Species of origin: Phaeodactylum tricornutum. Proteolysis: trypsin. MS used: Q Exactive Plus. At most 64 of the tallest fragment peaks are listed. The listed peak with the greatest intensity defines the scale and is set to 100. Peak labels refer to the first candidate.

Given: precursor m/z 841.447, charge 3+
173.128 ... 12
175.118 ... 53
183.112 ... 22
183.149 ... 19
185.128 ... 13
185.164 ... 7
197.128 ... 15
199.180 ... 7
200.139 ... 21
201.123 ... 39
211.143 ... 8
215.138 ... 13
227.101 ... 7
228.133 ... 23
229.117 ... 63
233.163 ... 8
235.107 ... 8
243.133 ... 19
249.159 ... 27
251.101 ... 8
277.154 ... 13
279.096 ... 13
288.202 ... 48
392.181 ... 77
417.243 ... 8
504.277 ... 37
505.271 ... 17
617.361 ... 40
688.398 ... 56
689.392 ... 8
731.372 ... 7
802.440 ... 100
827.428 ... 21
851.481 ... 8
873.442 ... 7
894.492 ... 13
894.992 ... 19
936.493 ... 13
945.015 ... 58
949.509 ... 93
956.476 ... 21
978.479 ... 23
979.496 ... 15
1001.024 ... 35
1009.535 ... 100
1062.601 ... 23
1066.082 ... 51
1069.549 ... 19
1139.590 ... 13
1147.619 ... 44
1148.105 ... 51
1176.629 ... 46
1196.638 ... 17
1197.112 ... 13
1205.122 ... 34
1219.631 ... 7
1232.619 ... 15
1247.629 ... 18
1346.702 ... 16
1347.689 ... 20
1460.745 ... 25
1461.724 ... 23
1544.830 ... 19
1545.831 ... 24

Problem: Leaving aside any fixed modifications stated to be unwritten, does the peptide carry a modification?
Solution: No reportable modification.

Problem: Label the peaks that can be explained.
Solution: 175.118: y(1), 288.202: y(2), 417.243: y(3), 504.277: y(4), 617.361: y(5), 688.398: y(6), 802.440: y(7), 949.509: y(8), 1062.601: y(9), 1176.629: y(10), 1544.830: y(14), 894.492: y(16)++, 945.015: y(17)++, 1009.535: y(18)++, 1066.082: y(19)++, 1147.619: y(20)++, 1205.122: y(21)++, 229.117: b(2), 392.181: b(3), 505.271: b(4), 978.479: b(8), 1247.629: b(11), 1346.702: b(12), 1460.745: b(13), 936.493: y(17)-NH3++, 1001.024: b(18)-H2O++, 201.123: a(2), 1219.631: a(11), 185.128: AL internal, 200.139: NL-CO internal, 215.138: LE-CO internal, 228.133: NL internal, 243.133: LE internal, 249.159: YL-CO internal, 251.101: DY-CO internal, 277.154: YL internal, 279.096: DY internal, 894.992: y(16)++ 13C, 1545.831: y(14) 13C

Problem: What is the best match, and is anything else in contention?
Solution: IDYLETSRPTAVNLFNALSELR (99%)

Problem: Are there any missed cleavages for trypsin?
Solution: None were missed.

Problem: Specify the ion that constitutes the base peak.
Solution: m/z 1009.535 is due to y(18)++, that is, the last 18 residues (ETSRPTAVNLFNALSELR), charge 2+.

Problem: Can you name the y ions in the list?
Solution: y1, y2, y3, y4, y5, y6, y7, y8, y9, y10, y14, y16, y17, y18, y19, y20 and y21.